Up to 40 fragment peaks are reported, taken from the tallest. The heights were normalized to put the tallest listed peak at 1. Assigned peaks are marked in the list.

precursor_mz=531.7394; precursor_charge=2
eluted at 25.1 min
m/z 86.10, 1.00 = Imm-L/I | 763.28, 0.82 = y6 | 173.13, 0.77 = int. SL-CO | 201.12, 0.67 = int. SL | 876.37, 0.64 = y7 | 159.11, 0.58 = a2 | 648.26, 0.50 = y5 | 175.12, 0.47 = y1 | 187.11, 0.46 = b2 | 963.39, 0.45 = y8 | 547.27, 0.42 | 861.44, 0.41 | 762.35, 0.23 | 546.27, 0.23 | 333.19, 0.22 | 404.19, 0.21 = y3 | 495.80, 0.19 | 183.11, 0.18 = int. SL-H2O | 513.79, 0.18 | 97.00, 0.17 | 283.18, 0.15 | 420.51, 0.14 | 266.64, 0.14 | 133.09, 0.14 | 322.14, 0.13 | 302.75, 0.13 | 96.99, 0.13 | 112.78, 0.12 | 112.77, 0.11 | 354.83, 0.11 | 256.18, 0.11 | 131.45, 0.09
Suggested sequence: VSLDEDNDR
Estimated confidence: 0.99
PTMs: none
Formula: C41H67N13O20
From protein: Seizure 6-like protein 2 (Sez6l2, Q4V9Z5)
Organism: Mus musculus
Measured neutral mass: 1061.464 Da
Order not shown by the fragments: E5-D6, N7-D8

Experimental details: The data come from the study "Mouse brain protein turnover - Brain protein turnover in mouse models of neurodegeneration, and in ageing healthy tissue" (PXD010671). Material from Mus musculus was analysed. Recorded for this sample: medium: heavy lysine (13C6-lysine) diet. Proteolytic enzyme: trypsin. Spectra were acquired by HCD fragmentation; the instrument was Q Exactive.